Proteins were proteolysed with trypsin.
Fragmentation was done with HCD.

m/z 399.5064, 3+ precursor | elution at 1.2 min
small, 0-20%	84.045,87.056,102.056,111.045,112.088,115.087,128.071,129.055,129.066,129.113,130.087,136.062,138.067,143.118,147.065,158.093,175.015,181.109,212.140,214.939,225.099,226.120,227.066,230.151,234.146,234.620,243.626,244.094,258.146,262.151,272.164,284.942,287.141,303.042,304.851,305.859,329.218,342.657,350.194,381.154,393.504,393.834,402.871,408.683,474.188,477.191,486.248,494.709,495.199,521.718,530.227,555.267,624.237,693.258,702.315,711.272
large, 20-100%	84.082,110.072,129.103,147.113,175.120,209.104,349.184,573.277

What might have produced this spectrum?
HAGN[Deamidated]NESHSSR, probability 0.95

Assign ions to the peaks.
175.120 y1 +R, 262.151 y2 +S, 349.184 y3 +S, 486.248 y4 +H, 243.626 y4++, 573.277 y5 +S, 287.141 y5++, 702.315 y6 +E, 408.683 y7++ +N, 494.709 y9++ +GN[Deamidated], 530.227 y10++ +A, 209.104 b2 +HA, 381.154 b4 +GN[Deamidated], 495.199 b5 +N, 624.237 b6 +E, 711.272 b7 +S, 158.093 y1-NH3, 234.620 y4-H2O++, 555.267 y5-H2O, 342.657 y6-H2O++, 521.718 y10-NH3++, 477.191 b5-H2O, 693.258 b7-H2O, 181.109 a2, 393.504 parent-H2O+++, 393.834 parent-NH3+++, 129.066 int AG, 225.099 int SH, 244.094 int NE, 84.045 imm E-H2O, 87.056 imm N, 102.056 imm E, 110.072 imm H, 112.088 imm R-NH3, 129.113 imm R

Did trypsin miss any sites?
Zero.

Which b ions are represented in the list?
b2, b4, b5, b6 and b7.

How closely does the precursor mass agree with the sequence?
Theory gives m/z 399.5062; the error is then +0.6 ppm.

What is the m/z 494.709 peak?
That peak, m/z 494.709, is y9++: the last 9 residues (GNNESHSSR), charge 2+.